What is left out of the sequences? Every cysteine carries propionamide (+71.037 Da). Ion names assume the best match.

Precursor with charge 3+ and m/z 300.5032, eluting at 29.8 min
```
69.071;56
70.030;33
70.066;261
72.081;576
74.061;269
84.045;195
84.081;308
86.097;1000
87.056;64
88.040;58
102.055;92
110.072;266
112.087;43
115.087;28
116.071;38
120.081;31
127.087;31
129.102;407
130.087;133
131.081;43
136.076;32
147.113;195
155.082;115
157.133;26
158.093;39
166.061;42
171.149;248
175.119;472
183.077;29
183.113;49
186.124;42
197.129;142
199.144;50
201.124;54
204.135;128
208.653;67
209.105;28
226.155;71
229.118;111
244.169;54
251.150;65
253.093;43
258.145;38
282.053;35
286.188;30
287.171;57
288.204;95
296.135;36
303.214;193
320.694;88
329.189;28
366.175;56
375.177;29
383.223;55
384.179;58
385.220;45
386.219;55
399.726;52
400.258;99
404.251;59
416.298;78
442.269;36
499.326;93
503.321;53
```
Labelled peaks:
Imm-V 72.081
y1(2+) 74.061
Imm-K-NH3 84.081
Imm-L/I 86.097
Imm-H 110.072
y1-H2O 129.102
y1-NH3 130.087
y1 147.113
internal SGI 258.145
internal SAH 296.135
y6(2+) 320.694
y8(2+) 399.726
y4 404.251
y5 503.321
Rank 1: TSAHVSGIK, probability 0.98
Modified residues: none
Monoisotopic mass: 898.4872 Da
Share of listed intensity explained: 47%
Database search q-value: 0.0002
Species: Homo sapiens
Observed mass: 898.488 Da
Residues whose order the peaks leave open: S2-A3, S6-I8

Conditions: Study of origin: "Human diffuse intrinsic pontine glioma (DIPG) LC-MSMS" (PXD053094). Organism(s): Homo sapiens. Experimental condition: material: anti-Flag immunoprecipitate from whole-cell lysate; extract: Flag affinity pull-down, SDS-PAGE gel bands. Enzyme used for proteolysis: trypsin. Fragmentation: HCD; instrument: Q Exactive HF.